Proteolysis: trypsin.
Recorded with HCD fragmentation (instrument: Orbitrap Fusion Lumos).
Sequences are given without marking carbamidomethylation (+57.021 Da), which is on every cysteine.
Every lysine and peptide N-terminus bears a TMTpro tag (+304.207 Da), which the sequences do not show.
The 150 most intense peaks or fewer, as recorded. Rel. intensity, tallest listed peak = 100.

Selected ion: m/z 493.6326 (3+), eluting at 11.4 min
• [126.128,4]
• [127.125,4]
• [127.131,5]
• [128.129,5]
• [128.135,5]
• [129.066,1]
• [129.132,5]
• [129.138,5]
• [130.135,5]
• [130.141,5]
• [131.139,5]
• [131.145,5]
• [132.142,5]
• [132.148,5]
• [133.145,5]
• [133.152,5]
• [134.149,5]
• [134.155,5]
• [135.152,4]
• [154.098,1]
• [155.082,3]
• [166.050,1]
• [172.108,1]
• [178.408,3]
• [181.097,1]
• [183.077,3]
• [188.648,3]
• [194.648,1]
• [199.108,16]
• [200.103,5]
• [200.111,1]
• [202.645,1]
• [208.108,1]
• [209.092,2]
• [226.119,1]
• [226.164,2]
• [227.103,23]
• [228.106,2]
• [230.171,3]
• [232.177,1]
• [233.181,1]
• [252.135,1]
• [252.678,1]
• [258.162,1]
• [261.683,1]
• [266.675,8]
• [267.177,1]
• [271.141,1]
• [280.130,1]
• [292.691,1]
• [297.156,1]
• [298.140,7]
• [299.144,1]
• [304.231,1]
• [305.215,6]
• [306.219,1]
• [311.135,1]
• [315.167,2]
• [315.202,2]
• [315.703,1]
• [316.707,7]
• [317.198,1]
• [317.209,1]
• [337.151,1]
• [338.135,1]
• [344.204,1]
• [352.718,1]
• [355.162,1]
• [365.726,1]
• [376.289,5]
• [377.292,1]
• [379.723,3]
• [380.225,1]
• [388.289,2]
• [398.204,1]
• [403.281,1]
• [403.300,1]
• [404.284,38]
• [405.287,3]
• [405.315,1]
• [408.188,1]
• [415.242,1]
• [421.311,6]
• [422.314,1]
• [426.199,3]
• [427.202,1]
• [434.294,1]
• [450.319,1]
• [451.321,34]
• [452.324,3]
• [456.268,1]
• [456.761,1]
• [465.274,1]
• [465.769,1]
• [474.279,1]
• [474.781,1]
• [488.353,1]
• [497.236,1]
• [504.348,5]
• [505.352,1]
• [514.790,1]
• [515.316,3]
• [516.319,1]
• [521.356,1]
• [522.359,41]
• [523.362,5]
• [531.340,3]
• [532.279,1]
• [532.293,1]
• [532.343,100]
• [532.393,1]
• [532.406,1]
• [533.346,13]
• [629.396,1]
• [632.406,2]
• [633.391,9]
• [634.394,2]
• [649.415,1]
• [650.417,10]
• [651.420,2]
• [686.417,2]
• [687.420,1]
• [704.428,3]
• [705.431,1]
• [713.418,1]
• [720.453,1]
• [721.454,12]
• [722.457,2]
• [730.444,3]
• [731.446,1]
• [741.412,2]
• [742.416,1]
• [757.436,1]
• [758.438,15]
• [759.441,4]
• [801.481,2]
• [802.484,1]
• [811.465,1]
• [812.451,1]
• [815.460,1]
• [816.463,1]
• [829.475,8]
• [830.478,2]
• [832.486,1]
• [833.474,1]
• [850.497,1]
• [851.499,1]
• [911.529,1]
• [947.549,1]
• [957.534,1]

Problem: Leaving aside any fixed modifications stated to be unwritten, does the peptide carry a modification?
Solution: No modification to report.

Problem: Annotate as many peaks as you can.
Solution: 532.343 b2, 522.359 y2, 404.284 b1, 451.321 y1, 227.103 int. PE, 199.108 int. PE-CO, 758.438 b4, 533.346 b2 isotope, 721.454 y4, 650.417 y3, 633.391 y3-NH3, 829.475 b5, 298.140 int. PEA, 305.215 cleaved tag, 376.289 a1, 134.149 reporter ion, 504.348 a2, 132.142 reporter ion, 131.145 reporter ion, 133.152 reporter ion, 523.362 y2 isotope, 129.138 reporter ion, 127.131 reporter ion, 130.135 reporter ion, 132.148 reporter ion, 133.145 reporter ion, 130.141 reporter ion, 128.135 reporter ion, 200.103 int. AQ, 128.129 reporter ion, 131.139 reporter ion, 134.155 reporter ion, 129.132 reporter ion, 126.128 reporter ion, 135.152 reporter ion, 127.125 reporter ion, 759.441 b4 isotope, 730.444 a4, 405.287 b1 isotope, 452.324 y1 isotope, 515.316 b2-NH3, 704.428 y4-NH3, 426.199 int. QPEA, 722.457 y4 isotope, 741.412 b4-NH3, 830.478 b5 isotope, 209.092 int. PE-H2O, 651.420 y3 isotope, 632.406 y3-H2O, 801.481 a5, 634.394 y3-NH3 isotope, 226.164 y1++, 228.106 int. PE isotope, 261.683 y2++, 832.486 y5-H2O, 280.130 int. PEA-H2O, 850.497 y5, 200.111 int. PE-CO isotope, 474.279 y6++, 833.474 y5-NH3, 299.144 int. PEA isotope, 172.108 int. AQ-CO, 465.274 y6-H2O++, 731.446 a4 isotope, 271.141 int. AQA, 705.431 y4-NH3 isotope, 505.352 a2 isotope, 947.549 y6, 355.162 int. QPE, 802.484 a5 isotope, 317.198 y3-NH3++, 629.396 b3, 377.292 a1 isotope, 226.119 int. QP, 811.465 b5-H2O, 812.451 b5-NH3, 337.151 int. QPE-H2O, 742.416 b4-NH3 isotope, 427.202 int. QPEA isotope, 306.219 cleaved tag isotope, 465.769 y6-NH3++, 434.294 y1-NH3, 957.534 b6, 851.499 y5 isotope, 516.319 b2-NH3 isotope, 497.236 int. PEAQA, 474.781 y6++ isotope, 352.718 y4-NH3++

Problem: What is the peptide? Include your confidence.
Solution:
1. VQPEAQAK (99%)

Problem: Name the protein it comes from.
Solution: Proteasome activator complex subunit 1 (PSME1, Q06323), residues 6 to 13.

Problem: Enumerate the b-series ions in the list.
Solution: b1, b2, b3, b4, b5 and b6.

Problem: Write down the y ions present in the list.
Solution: y1, y2, y3, y4, y5 and y6.